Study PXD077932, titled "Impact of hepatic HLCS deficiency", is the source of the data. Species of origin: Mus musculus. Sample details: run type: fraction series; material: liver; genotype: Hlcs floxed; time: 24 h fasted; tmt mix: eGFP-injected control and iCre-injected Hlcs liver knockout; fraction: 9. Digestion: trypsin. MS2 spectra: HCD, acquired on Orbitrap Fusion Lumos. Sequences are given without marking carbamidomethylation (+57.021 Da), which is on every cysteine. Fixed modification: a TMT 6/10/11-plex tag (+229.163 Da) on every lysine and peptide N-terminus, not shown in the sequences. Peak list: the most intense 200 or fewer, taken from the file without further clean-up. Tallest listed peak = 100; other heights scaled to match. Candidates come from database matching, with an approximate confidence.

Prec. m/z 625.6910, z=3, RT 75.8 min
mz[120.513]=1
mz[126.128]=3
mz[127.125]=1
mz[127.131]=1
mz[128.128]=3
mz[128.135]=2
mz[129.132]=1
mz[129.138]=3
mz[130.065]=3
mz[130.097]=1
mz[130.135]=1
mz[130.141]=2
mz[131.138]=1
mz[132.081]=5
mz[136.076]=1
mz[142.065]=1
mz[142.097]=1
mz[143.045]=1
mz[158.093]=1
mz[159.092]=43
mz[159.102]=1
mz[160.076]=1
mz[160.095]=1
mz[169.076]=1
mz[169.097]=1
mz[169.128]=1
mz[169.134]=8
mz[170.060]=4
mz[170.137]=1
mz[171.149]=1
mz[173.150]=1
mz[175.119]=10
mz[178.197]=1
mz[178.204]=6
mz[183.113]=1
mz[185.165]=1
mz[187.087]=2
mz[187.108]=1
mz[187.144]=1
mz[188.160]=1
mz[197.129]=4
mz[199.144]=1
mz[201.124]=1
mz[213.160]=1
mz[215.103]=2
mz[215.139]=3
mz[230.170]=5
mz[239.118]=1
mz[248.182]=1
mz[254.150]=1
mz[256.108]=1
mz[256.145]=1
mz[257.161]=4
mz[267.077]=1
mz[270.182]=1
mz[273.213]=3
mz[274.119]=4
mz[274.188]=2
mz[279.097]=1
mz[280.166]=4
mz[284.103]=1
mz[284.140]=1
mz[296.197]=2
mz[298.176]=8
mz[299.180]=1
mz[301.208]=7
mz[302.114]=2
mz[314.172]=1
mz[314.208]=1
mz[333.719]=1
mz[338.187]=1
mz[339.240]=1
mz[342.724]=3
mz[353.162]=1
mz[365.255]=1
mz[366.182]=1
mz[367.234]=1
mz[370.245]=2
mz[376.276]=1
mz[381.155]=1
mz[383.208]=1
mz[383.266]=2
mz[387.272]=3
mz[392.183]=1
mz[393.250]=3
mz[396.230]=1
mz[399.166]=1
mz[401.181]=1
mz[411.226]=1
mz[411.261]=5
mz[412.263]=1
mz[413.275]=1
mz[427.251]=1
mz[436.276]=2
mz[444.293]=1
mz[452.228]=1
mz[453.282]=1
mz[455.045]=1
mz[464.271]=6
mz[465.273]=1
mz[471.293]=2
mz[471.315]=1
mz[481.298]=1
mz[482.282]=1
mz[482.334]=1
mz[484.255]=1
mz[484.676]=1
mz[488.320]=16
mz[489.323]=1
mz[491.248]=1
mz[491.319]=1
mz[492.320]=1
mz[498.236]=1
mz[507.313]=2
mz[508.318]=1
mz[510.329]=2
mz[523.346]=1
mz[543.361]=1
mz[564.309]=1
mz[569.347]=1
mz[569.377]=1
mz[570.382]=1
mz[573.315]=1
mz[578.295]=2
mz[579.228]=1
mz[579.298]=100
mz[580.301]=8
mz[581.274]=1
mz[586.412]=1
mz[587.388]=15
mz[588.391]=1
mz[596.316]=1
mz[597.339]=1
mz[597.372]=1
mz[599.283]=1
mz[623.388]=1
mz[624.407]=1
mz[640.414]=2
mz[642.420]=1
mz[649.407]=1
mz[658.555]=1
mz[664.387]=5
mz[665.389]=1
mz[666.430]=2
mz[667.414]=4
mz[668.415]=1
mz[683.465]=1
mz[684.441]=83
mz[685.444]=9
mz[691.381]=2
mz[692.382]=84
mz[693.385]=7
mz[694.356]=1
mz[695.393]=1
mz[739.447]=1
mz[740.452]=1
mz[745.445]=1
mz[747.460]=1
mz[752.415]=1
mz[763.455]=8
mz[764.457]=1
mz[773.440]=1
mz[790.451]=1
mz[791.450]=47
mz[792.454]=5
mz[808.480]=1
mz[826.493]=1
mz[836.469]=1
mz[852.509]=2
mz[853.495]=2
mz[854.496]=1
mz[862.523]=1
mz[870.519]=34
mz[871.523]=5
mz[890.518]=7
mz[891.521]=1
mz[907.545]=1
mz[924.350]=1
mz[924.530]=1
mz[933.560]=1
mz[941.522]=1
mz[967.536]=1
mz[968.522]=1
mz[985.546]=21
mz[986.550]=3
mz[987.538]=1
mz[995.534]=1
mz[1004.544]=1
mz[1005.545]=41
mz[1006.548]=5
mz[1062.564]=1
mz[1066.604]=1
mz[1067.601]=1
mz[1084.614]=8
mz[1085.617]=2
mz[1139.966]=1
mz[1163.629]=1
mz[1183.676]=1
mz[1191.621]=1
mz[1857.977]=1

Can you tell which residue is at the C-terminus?
R = arginine.

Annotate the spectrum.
[(579.298, "b(3)+"), (692.382, "b(4)+"), (684.441, "y(6)+"), (791.450, "b(5)+"), (159.092, "Imm-W"), (1005.545, "b(7)+"), (870.519, "y(7)+"), (985.546, "y(8)+"), (488.320, "y(4)+"), (587.388, "y(5)+"), (175.119, "y(1)+"), (685.444, "y(6)+ iso1"), (763.455, "a(5)+"), (298.176, "int(PVT)"), (169.134, "int(PV-CO)"), (1084.614, "y(9)+"), (580.301, "b(3)+ iso1"), (693.385, "b(4)+ iso1"), (301.208, "b(1)+"), (890.518, "b(6)+"), (464.271, "b(2)+"), (664.387, "a(4)+"), (1006.548, "b(7)+ iso1"), (230.170, "intact tag"), (411.261, "int(PVTL)"), (871.523, "y(7)+ iso1"), (792.454, "b(5)+ iso1"), (274.119, "int(DW-CO)"), (197.129, "int(PV)"), (667.414, "y(6)-NH3+"), (280.166, "int(PVT-H2O)"), (257.161, "y(2)-NH3+"), (342.724, "y(6)++"), (986.550, "y(8)+ iso1"), (387.272, "y(3)+"), (126.128, "tag reporter"), (273.213, "a(1)+"), (128.128, "tag reporter"), (215.139, "int(TL)"), (129.138, "tag reporter"), (302.114, "int(DW)"), (471.293, "y(4)-NH3+"), (128.135, "tag reporter"), (853.495, "y(7)-NH3+"), (274.188, "y(2)+"), (510.329, "int(PVTLV)"), (666.430, "y(6)-H2O+"), (215.103, "int(VD)"), (296.197, "int(VTL-H2O)"), (852.509, "y(7)-H2O+"), (436.276, "a(2)+"), (370.245, "y(3)-NH3+"), (130.141, "tag reporter"), (1085.617, "y(9)+ iso1"), (187.144, "int(TL-CO)"), (314.208, "int(VTL)"), (130.135, "tag reporter"), (967.536, "y(8)-H2O+"), (127.131, "tag reporter"), (160.095, "Imm-W iso1"), (489.323, "y(4)+ iso1"), (158.093, "y(1)-NH3+"), (1066.604, "y(9)-H2O+"), (314.172, "int(VVD)"), (185.165, "int(LV-CO)"), (588.391, "y(5)+ iso1"), (862.523, "a(6)+"), (968.522, "y(8)-NH3+"), (201.124, "int(VT)"), (891.521, "b(6)+ iso1"), (171.149, "int(VV-CO)"), (569.377, "y(5)-H2O+"), (399.166, "int(DWP)"), (383.208, "int(WPV)"), (333.719, "y(6)-H2O++"), (127.125, "tag reporter"), (1163.629, "a(8)+"), (498.236, "int(VDWP)"), (773.440, "b(5)-H2O+"), (668.415, "y(6)-NH3+ iso1"), (213.160, "int(LV)"), (131.138, "tag reporter"), (284.140, "int(WP)"), (129.132, "tag reporter"), (256.145, "int(WP-CO)"), (187.108, "int(VD-CO)"), (854.496, "y(7)-NH3+ iso1"), (299.180, "int(PVT) iso1"), (484.255, "int(WPVT)"), (392.183, "int(YDL)"), (764.457, "a(5)+ iso1"), (199.144, "int(VV)"), (1183.676, "y(10)+"), (427.251, "y(7)-NH3++"), (1191.621, "b(8)+"), (987.538, "b(7)-H2O+"), (412.263, "int(PVTL) iso1"), (401.181, "int(VDW)"), (465.273, "b(2)+ iso1"), (183.113, "int(VT-H2O)"), (1067.601, "y(9)-H2O+ iso1"), (665.389, "a(4)+ iso1"), (136.076, "Imm-Y"), (279.097, "int(YD)"), (413.275, "int(VTLV)"), (170.137, "int(PV-CO) iso1"), (491.248, "int(YDLV)")]

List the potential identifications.
AYDLVVDWPVTLVR, 99%

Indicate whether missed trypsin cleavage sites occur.
The peptide contains none.

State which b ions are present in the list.
b1, b2, b3, b4, b5, b6, b7 and b8.

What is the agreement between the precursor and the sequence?
That is an error of +0.4 ppm, since the calculated m/z is 625.6908.